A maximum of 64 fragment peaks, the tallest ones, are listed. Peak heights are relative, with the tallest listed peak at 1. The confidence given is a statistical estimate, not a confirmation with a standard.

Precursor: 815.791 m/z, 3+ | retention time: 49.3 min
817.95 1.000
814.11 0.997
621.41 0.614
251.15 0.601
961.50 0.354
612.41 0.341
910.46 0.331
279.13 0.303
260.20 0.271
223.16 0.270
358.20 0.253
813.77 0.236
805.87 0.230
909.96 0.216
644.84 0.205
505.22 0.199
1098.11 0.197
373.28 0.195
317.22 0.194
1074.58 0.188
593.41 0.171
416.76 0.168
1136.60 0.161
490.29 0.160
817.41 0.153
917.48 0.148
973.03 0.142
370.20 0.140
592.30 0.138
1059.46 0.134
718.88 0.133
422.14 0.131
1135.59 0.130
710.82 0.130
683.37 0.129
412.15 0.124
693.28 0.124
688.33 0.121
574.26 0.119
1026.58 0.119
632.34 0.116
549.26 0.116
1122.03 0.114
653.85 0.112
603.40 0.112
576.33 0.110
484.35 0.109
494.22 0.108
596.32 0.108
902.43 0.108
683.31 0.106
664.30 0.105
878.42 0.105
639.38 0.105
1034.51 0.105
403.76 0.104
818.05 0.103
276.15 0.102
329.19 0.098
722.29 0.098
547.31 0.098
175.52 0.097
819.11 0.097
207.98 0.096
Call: HLHLSLVANPSHLEAVDPVVIGK
Reliability: high, 90%
Close rivals: none
Modifications: none; Share of listed intensity explained: 21%; Measured neutral mass: 2444.351 Da; Order taken from the database: H1-L2, H3-L4, S5-H12, E14-D17, P18-V20, I21-K23
Annotated peaks: 223.16 = a2, 251.15 = b2, 317.22 = y3, 370.20 = b3-H2O, 576.33 = b11-H2O++, 612.41 = y6, 644.84 = b12-H2O++, 653.85 = b12++, 917.48 = b17++, 973.03 = y19++, 1026.58 = y10, 1098.11 = y21++

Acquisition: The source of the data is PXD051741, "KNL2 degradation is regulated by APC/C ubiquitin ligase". Material from Arabidopsis thaliana was analysed. Protein cleavage by trypsin. The mass spectrometer was maXis.